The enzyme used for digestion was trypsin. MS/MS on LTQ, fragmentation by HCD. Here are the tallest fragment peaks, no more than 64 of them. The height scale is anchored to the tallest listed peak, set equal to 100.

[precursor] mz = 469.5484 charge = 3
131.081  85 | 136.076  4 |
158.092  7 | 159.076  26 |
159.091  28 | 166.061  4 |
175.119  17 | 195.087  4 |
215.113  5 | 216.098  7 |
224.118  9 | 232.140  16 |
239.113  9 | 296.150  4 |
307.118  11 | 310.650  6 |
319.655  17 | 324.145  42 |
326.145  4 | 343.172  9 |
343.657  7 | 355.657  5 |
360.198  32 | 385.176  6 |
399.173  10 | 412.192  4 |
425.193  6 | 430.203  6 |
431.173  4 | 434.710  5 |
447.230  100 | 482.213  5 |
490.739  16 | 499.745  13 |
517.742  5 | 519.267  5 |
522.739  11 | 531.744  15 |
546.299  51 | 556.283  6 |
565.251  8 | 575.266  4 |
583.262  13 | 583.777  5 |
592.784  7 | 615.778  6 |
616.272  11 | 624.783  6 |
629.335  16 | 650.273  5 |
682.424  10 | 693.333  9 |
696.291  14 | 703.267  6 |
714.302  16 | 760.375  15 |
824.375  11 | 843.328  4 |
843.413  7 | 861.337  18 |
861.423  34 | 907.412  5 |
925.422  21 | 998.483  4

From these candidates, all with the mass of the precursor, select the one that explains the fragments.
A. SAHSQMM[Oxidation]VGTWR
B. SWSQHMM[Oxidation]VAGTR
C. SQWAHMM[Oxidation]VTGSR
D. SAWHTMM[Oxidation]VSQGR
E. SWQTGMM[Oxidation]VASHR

D, SAWHTMM[Oxidation]VSQGR.

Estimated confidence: 99%
Peaks accounted for: a2 (131.081); y1-NH3 (158.092); b2 (159.076); immonium W (159.091); y1 (175.119); y2-NH3 (215.113); internal SQ (216.098); y4^2+ (224.118); y2 (232.140); internal HT (239.113); internal WH-CO (296.150); internal WH (324.145); y3-NH3 (343.172); y3 (360.198); internal WHT (425.193); y4-NH3 (430.203); b7^2+ (431.173); y4 (447.230); b4 (482.213); y9-CH4SO^2+ (499.745); y9-H2O^2+ (522.739); y9^2+ (531.744); y5 (546.299); b5-H2O (565.251); b5 (583.262); y10-CH4SO^2+ (592.784); y10-H2O^2+ (615.778); y10-NH3^2+ (616.272); y10^2+ (624.783); y6-CH4SO (629.335); y6 (693.333); b6-H2O (696.291); b6 (714.302); y7-CH4SO (760.375); y7 (824.375); b7-H2O (843.328); b7 (861.337); y8-CH4SO (861.423); y8-H2O (907.412); y8 (925.422); y9-CH4SO (998.483)